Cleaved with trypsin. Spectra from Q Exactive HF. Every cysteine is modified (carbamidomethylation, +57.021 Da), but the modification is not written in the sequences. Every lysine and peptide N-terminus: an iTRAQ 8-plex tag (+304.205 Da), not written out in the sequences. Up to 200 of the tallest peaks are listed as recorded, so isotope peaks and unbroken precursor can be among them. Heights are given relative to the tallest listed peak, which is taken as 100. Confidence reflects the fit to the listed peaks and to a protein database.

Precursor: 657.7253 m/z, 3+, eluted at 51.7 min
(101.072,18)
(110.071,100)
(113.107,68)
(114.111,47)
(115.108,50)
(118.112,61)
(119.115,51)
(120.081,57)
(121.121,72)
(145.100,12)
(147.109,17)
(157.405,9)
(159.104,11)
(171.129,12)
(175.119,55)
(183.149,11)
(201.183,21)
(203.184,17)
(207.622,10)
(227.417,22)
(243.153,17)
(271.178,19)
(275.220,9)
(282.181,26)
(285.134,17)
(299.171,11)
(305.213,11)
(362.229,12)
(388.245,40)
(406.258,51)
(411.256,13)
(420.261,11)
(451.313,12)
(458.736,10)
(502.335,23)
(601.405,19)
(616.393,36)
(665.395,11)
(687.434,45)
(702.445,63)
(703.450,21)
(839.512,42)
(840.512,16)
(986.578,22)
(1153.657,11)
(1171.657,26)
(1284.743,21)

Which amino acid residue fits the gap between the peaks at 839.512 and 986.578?
Spacing 147.066 -> phenylalanine (F), residue mass 147.068.

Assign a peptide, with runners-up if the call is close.
TPLALGQFHTVTLLR
Probability correct: 0.99

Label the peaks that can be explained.
110.071 immonium H; 121.121 reporter ion; 113.107 reporter ion; 702.445 y6; 118.112 reporter ion; 175.119 y1; 119.115 reporter ion; 406.258 b1; 115.108 reporter ion; 114.111 reporter ion; 687.434 b4; 839.512 y7; 616.393 b3; 1171.657 y10; 282.181 internal PLA; 502.335 y4; 986.578 y8; 703.450 y6 M+1; 1284.743 y11; 601.405 y5; 271.178 y2-NH3; 101.072 immonium Q; 285.134 internal FH; 840.512 y7 M+1; 411.256 y7-H2O++; 305.213 whole tag; 299.171 internal LGQ; 420.261 y7++; 1153.657 y10-H2O

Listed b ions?
b1, b3 and b4.

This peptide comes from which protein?
Basement membrane-specific heparan sulfate proteoglycan core protein (A0A8C2SDJ3), residues 3752 to 3766; the same sequence is also encoded elsewhere (other genes: 1).

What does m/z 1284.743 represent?
The signal at m/z 1284.743 corresponds to y11, namely the last 11 residues (LGQFHTVTLLR), charge 1+.